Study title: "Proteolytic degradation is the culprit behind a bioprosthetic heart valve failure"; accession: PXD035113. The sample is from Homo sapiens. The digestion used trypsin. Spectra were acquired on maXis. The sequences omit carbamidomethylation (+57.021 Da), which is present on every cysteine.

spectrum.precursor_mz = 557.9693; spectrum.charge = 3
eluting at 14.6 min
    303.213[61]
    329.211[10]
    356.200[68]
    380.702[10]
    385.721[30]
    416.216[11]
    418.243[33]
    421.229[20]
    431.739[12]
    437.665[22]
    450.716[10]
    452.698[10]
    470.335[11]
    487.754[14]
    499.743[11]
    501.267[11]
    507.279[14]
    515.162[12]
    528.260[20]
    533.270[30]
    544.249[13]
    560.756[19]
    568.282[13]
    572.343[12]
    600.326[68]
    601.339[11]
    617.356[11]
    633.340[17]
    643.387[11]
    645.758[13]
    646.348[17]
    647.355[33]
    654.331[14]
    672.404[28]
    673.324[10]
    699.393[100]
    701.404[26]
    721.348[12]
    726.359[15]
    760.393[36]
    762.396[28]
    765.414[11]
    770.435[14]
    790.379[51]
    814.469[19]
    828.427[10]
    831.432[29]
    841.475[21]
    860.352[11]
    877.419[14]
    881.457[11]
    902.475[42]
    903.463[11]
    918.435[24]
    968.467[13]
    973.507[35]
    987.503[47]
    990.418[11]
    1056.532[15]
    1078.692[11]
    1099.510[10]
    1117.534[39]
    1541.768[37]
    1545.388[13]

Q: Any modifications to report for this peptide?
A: No modification to report.

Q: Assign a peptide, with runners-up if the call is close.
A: RAQPFVAAANIDDKR
Probability correct: 99%
Also possible: -

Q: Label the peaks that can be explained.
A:
| m/z | ion |
|---|---|
| 303.213 | y2 |
| 356.200 | b3 |
| 380.702 | y6(2+) |
| 385.721 | b7(2+) |
| 416.216 | y7(2+) |
| 418.243 | y3 |
| 533.270 | y4 |
| 600.326 | b5 |
| 646.348 | y5 |
| 699.393 | b6 |
| 760.393 | y6 |
| 770.435 | b7 |
| 831.432 | y7 |
| 841.475 | b8 |
| 902.475 | y8 |
| 973.507 | y9 |

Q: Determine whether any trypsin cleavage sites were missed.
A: No cut occurred after R1 and K14, so the count is 2.